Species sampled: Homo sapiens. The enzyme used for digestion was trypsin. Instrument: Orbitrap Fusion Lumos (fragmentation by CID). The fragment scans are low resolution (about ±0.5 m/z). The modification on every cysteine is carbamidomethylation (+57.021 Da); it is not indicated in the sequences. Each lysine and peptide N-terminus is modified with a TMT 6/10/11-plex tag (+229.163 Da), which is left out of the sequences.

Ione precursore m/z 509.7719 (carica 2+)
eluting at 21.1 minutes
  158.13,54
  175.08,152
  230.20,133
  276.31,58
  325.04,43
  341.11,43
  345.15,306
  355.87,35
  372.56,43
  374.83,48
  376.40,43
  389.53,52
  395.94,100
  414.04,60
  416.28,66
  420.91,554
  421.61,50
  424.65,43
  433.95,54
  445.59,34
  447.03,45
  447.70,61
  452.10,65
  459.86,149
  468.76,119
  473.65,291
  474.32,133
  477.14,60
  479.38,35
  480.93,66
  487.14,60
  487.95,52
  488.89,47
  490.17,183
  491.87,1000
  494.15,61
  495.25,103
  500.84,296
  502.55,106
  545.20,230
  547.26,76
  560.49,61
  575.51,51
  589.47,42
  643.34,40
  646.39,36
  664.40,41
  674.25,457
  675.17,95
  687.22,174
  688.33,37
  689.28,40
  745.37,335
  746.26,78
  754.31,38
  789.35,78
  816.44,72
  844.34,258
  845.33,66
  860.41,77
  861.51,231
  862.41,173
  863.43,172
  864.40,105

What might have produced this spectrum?
DAEEAVR
Confidence in the match: 98%

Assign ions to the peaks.
ion	m/z
y6+	674.25
b5+	745.37
y3+ or b1+	345.15
parent-H2O++	500.84
b6+	844.34
b3+	545.20
y1+	175.08
y4+	474.32
y6+ iso1	675.17
b5+ iso1	746.26
b2+	416.28
b6+ iso1	845.33

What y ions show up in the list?
y1, y4 and y6.

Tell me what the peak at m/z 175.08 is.
You are looking at y1+ at m/z 175.08, which corresponds to the last residue (R), charge 1+.

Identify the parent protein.
Propionyl-CoA carboxylase alpha chain, mitochondrial (PCCA, P05165), residues 201 to 207.